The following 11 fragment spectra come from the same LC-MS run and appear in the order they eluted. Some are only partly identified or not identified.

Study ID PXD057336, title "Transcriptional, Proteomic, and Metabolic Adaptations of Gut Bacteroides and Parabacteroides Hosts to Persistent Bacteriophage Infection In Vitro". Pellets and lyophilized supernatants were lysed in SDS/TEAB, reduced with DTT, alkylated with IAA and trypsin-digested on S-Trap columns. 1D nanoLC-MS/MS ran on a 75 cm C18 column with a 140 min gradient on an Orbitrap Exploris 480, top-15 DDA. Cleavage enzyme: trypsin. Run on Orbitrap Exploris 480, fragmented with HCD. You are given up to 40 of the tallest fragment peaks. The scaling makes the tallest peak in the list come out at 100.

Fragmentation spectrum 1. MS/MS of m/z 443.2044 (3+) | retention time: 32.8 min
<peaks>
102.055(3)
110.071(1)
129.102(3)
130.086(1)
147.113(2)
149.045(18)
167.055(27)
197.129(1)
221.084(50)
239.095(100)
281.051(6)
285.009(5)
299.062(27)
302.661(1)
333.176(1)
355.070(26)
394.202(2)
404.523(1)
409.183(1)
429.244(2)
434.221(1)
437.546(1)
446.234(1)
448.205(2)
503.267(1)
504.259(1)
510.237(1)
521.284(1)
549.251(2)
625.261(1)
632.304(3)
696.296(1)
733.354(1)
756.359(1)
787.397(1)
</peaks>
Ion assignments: y1 147.113, y3 333.176, y4 448.205, y5 549.251, y6 696.296, b4 504.259, b5 632.304, y1-H2O 129.102, y1-NH3 130.086, imm E 102.055
Top candidate: ARFEQM[Oxidation]TDADK, probable
Modified residues: oxidation on M6
Intensity explained: 6%

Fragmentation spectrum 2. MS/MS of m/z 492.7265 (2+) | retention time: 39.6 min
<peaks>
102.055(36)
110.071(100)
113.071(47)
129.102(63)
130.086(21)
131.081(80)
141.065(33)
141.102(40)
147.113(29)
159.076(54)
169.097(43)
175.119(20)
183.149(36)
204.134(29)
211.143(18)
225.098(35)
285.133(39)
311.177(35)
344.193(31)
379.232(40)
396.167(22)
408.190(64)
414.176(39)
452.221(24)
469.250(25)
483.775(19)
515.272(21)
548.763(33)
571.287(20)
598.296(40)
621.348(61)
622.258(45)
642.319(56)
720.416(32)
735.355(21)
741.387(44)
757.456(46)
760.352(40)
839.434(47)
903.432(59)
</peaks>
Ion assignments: y1 175.119, y4 515.272, y6 760.352, b2 225.098, imm H 110.071
Top candidate: SHNMPGWR, outside chance
Likely also present: VRGEEAVISADDSK/3 at m/z 492.58, with y1 147.113, b5 571.287, b6 642.319, y7 735.355, b7 741.387

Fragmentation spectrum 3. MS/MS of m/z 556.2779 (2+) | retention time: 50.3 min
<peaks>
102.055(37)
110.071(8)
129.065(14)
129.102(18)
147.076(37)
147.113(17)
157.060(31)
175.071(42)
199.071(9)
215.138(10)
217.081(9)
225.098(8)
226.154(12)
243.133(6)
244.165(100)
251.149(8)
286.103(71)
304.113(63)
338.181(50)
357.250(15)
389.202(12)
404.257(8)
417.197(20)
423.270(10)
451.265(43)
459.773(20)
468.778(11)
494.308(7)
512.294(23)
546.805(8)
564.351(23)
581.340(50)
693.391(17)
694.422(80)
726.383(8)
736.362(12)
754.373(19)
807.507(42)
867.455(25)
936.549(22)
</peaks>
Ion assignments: no assignments
Top candidate: unidentified
Seems to contain ions of: SSEILSHIPK/2 at m/z 555.81, with y1 147.113, b2 175.071, y2 244.165, b3 304.113, y3 357.250, b4 417.197, y4 494.308, y5 581.340, y6 694.422, b7 754.373, y7 807.507, b8 867.455, y8 936.549

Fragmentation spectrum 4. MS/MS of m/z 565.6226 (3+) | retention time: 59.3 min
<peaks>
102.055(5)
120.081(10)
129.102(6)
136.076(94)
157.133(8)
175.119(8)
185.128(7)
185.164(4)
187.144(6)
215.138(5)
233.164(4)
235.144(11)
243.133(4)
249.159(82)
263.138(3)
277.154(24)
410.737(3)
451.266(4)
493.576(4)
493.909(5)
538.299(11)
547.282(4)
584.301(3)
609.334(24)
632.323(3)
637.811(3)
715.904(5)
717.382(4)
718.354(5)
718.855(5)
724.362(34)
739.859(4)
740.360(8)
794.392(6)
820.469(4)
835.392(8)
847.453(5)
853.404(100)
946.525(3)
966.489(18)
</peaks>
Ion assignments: no assignments
Top candidate: unknown
Seems to contain ions of: YLEDASYLR/2 at m/z 565.28, with y1 175.119, b2 277.154, y3 451.266, y4 538.299, y5 609.334, y6 724.362, y7 853.404, y8 966.489

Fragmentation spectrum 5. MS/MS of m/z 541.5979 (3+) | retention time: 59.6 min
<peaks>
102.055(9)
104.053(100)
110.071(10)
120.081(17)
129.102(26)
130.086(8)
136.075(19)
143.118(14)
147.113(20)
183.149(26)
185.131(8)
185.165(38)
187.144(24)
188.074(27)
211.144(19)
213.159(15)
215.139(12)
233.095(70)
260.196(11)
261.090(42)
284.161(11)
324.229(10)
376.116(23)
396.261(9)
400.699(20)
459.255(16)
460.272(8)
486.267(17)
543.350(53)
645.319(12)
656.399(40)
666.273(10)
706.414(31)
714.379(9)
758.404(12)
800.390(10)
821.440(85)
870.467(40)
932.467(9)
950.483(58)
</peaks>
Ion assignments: no assignments
Top candidate: unknown
Seems to contain ions of: MEDYPSVLK/2 at m/z 541.26, with y1 147.113, y2 260.196, b2 261.090, b3 376.116, y5 543.350, y6 706.414, y7 821.440, y8 950.483

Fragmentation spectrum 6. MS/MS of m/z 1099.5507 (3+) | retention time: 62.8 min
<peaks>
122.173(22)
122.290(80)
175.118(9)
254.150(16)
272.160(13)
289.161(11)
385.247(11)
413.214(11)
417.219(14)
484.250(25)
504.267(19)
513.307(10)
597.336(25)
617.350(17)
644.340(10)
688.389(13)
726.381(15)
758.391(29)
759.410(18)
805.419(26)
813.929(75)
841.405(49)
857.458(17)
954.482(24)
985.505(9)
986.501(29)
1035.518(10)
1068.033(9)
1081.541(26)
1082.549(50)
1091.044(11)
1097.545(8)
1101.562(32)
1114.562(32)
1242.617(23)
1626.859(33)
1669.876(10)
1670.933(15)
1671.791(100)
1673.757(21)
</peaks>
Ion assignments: no assignments
Top candidate: none found

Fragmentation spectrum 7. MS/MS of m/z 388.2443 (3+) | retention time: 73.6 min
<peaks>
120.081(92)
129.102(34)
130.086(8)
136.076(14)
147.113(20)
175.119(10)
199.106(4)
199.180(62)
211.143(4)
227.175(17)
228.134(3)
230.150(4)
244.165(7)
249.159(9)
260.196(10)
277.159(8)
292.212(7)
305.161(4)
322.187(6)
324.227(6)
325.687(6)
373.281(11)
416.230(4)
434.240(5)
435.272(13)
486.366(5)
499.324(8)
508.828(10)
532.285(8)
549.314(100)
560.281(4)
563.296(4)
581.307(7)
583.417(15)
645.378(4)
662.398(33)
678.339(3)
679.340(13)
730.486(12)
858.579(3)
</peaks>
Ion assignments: y1 147.113, y2 260.196, y3 373.281, b2 2+ 129.102, y1-NH3 130.086, b4-H2O 2+ 228.134, imm F 120.081
Top candidate: KKSEVFALLK, uncertain
Likely also present: FGTKFPLLIK/3 at m/z 388.58, with b4 434.240, y4 486.366, b5 581.307, y5 583.417, y6 730.486, y7 858.579

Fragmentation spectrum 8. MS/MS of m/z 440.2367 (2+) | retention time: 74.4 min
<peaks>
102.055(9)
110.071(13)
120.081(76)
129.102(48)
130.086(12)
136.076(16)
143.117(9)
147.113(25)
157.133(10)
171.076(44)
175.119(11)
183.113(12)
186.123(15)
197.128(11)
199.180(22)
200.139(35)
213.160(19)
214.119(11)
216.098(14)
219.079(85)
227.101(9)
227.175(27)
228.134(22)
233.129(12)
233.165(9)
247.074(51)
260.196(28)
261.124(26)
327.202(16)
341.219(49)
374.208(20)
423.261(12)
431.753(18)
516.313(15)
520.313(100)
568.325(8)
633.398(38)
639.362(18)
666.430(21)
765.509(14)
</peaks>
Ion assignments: y1 147.113, y2 260.196, y3 423.261, y4 520.313, y5 633.398, b2 247.074, y1-H2O 129.102, y1-NH3 130.086, y6-NH3 2+ 374.208, a2 219.079, imm Y 136.076
Top candidate: DMIPYLK, probable
Modified residues: none
Intensity explained: 43%

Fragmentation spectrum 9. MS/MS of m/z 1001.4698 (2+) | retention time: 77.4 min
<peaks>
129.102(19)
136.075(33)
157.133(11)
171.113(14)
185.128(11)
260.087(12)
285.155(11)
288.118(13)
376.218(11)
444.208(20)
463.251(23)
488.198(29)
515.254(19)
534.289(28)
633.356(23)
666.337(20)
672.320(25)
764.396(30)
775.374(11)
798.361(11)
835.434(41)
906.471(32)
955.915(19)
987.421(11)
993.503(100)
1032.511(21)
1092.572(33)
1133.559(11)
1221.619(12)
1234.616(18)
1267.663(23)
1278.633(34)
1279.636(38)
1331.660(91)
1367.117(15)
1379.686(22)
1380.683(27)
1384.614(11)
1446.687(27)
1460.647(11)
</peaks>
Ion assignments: no assignments
Top candidate: none found
Seems to contain ions of: IGVGAENC[Carbamidomethyl]ADKESGAYTGEVSAAMVASTGAK/3 at m/z 1001.13, with b2 171.113, y4 376.218, y5 463.251, y6 534.289, y7 633.356, y8 764.396, y9 835.434, y10 906.471, b10 987.421, y11 993.503, y12 1092.572, y13 1221.619, y14 1278.633, y15 1379.686

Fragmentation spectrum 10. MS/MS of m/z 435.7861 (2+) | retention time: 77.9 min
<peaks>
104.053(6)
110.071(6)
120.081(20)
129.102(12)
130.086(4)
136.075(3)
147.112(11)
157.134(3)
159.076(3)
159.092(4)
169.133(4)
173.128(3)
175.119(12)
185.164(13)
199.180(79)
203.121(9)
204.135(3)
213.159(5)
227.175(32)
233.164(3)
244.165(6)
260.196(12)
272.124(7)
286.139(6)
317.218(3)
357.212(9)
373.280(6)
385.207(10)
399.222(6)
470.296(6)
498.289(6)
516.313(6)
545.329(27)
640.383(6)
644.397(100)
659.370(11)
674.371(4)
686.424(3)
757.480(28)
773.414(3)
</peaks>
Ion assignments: y1 147.112, y2 260.196, y3 373.280, y5 545.329, y6 644.397, y7 757.480, b2 227.175, b5 498.289, y1-H2O 129.102, y1-NH3 130.086, y4-H2O 470.296, a2 199.180, int LV-CO 185.164, int LV 213.159, int VGD 272.124, int GDI 286.139, int LVGD 385.207, int GDIL 399.222
Top candidate: LLVGDILK, uncertain; else LIVGDIIK, uncertain
I/L variants: identical fragment masses.

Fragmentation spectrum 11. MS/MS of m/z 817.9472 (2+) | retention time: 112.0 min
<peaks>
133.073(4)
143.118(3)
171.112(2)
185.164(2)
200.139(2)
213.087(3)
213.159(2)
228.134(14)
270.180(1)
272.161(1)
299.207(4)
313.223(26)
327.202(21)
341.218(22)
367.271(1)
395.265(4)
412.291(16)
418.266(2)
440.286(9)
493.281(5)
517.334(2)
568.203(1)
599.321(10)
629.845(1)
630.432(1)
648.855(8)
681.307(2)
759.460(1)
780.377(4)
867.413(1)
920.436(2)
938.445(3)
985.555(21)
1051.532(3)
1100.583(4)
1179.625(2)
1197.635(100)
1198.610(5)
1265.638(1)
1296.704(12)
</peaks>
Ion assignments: no assignments
Top candidate: no confident match